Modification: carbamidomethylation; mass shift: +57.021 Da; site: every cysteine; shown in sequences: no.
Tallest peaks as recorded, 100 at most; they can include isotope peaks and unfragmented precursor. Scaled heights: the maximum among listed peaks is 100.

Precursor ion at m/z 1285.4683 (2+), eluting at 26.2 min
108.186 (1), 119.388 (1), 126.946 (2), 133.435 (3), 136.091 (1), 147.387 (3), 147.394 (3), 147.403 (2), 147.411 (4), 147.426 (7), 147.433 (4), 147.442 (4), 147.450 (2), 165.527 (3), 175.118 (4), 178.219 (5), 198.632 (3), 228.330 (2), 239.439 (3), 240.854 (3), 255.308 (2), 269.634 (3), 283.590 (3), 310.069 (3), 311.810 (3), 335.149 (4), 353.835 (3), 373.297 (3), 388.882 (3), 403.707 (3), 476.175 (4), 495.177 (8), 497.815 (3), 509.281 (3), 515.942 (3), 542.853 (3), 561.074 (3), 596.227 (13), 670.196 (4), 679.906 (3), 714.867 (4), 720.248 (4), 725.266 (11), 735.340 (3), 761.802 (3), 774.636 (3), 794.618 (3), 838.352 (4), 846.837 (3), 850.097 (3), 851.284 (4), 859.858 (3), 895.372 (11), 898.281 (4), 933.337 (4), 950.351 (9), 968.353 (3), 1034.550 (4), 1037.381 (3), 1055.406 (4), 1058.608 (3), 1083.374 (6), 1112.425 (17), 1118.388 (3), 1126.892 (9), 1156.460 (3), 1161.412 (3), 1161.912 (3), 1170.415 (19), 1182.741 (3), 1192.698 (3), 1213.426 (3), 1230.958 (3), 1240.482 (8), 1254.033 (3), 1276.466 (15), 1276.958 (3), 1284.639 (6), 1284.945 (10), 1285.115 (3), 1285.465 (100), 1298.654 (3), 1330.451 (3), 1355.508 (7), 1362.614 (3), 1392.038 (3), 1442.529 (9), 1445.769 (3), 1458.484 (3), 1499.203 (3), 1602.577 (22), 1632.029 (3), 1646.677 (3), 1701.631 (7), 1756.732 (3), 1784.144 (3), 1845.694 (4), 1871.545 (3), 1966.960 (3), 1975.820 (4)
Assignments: y(1) 175.12, y(2) 335.15, y(3) 495.18, y(4) 596.23, y(5) 725.27, y(6) 838.35, y(7) 895.37, y(8) 1055.41, y(9) 1112.43, y(10) 1240.48, y(11) 1355.51, y(12) 1442.53, y(13) 1602.58, y(14) 1701.63, y(18)²⁺ 1083.37, y(19)²⁺ 1126.89, y(20)²⁺ 1170.42, b(9) 968.35, b(12) 1330.45, b(13) 1458.48, y(8)-H2O 1037.38, y(19)-NH3²⁺ 1118.39, y(20)-H2O²⁺ 1161.41, b(8)-H2O 851.28, b(9)-H2O 950.35, precursor-H2O²⁺ 1276.47, precursor²⁺ 1285.47, y(20)-H2O²⁺ 13C 1161.91, precursor-H2O²⁺ 13C 1276.96
Suggested sequence: MVSSCCGSVCSDQGCGLETCCR
Assignment confidence: 0.99
Theoretical neutral mass: 2568.9252 Da; Bonds covered: 17 of 21; Precursor neutral mass: 2568.922 Da; Order taken from the database: M1-V2, C5-S8

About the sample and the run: The sample: run type: standard. The fragments were produced by HCD. The sample consists of synthetic peptides.